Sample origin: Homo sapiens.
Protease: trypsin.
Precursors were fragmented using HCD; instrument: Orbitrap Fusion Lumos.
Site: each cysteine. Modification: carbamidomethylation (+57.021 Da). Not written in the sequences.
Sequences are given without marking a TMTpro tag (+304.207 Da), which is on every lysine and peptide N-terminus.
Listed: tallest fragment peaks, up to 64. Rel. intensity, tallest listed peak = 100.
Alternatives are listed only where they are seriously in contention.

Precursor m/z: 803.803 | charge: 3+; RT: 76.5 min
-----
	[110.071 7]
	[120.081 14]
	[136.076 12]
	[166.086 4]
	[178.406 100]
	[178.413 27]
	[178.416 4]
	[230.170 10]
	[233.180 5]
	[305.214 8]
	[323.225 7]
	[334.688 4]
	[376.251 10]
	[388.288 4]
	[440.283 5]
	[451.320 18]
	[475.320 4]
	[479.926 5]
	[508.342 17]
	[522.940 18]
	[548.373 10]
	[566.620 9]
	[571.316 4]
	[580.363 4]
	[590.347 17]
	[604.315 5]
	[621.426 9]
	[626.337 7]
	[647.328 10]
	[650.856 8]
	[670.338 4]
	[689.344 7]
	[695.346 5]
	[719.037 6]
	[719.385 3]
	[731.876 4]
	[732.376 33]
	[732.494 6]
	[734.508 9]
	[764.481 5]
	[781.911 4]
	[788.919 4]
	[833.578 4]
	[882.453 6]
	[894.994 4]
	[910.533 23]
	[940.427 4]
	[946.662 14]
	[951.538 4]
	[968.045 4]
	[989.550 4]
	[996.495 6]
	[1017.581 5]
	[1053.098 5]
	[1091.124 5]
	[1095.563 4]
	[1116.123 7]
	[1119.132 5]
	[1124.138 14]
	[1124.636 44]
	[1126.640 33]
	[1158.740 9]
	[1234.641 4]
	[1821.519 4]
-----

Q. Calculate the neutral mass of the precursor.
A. 2408.387 Da. Working: subtract the proton mass 1.00728 from the m/z, then multiply by 3.

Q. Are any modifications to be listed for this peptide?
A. Nope.

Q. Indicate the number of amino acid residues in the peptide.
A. A total of 16 residues.

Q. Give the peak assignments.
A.
451.320: y1 +K
508.342: y2 +G
621.426: y3 +L
734.508: y4 +L
833.578: y5 +V
946.662: y6 +I
1158.740: y8 +PD
764.481: y11++ +NVR
910.533: y13++ +YE
968.045: y14++ +D
1017.581: y15++ +V
376.251: b1 +A
475.320: b2 +V
590.347: b3 +D
882.453: b5 +YE
996.495: b6 +N
1095.563: b7 +V
626.337: b8++ +R
732.376: b10++ +PD
788.919: b11++ +I
894.994: b13++ +VL
951.538: b14++ +L
1234.641: b8-NH3
136.076: Y immonium
305.214: cleaved tag

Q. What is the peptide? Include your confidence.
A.
1) AVDYENVRPDIVLLGK	0.99

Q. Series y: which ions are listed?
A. y1, y2, y3, y4, y5, y6, y8, y11, y13, y14 and y15.

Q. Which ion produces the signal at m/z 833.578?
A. The peak at m/z 833.578 is y5: the last 5 residues (VLLGK), charge 1+.